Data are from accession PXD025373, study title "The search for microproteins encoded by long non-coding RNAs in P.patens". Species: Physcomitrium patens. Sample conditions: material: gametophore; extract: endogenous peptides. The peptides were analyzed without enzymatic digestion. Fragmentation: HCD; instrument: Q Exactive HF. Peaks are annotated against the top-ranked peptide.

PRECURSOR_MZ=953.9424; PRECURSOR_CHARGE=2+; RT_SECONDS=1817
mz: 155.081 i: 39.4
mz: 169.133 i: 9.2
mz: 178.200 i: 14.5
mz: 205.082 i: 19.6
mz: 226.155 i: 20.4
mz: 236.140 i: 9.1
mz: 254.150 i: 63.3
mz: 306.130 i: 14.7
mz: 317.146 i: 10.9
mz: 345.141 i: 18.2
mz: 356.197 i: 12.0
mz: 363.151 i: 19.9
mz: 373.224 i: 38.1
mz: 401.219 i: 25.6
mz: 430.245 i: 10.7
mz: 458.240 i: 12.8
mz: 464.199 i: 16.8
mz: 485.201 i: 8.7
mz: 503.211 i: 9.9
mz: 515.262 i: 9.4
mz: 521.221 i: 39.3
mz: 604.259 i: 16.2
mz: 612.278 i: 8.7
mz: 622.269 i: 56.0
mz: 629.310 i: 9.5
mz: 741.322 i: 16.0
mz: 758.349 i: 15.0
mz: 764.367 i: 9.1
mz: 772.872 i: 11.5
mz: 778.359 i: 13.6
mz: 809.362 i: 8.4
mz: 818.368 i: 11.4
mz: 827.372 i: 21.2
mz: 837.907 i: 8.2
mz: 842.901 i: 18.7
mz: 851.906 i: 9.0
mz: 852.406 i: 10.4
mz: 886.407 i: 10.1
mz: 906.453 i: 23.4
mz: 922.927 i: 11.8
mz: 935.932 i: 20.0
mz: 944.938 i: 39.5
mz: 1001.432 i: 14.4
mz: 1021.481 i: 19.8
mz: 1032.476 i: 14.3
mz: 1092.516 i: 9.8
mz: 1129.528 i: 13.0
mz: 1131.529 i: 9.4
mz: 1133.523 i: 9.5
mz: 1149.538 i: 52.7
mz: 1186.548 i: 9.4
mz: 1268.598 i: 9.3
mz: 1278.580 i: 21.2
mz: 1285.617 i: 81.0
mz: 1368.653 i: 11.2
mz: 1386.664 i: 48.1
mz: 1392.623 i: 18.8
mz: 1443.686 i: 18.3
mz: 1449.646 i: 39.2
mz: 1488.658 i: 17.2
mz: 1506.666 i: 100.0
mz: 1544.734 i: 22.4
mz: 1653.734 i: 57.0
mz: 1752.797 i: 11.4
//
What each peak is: y2 at 205.082, y3 at 306.130, y4 at 363.151, y5 at 464.199, y6 at 521.221, y7 at 622.269, y9 at 778.359, y10 at 906.453, y11 at 1021.481, y12 at 1092.516, y13 at 1149.538, y14 at 1278.580, y15 at 1392.623, y16 at 1449.646, y17 at 1506.666, y18 at 1653.734, y18(2+) at 827.372, y19 at 1752.797, b2 at 155.081, b3 at 254.150, b4 at 401.219, b5 at 458.240, b6 at 515.262, b7 at 629.310, b8 at 758.349, b10 at 886.407, b11 at 1001.432, b12 at 1129.528, b13 at 1186.548, b14 at 1285.617, b15 at 1386.664, b16 at 1443.686, b17 at 1544.734, b17(2+) at 772.872, b19(2+) at 851.906, y4-H2O at 345.141, y6-H2O at 503.211, y7-H2O at 604.259, y13-H2O at 1131.529, y17-H2O at 1488.658, y18-H2O(2+) at 818.368, b3-H2O at 236.140, b7-NH3 at 612.278, b8-NH3 at 741.322, b14-NH3 at 1268.598, b15-H2O at 1368.653, b19-H2O(2+) at 842.901, a3 at 226.155, a4 at 373.224, a5 at 430.245, precursor-H2O(2+) at 944.938, int(TGTG) at 317.146, b19(2+) isotope at 852.406
Top candidate: GPVFGGNEGADKGVTGTGTGE
How sure: high, 99%
Modifications: none
Mass error: -0.1 ppm
Bonds covered: 18 of 20
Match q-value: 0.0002
Source protein: Uncharacterized protein (PHYPA_003383, A0A2K1L3H9)
Protein positions: 118-138
Species: Physcomitrium patens
Neutral mass: 1905.870 Da
Residues the ladder does not order: G1-P2, G20-E21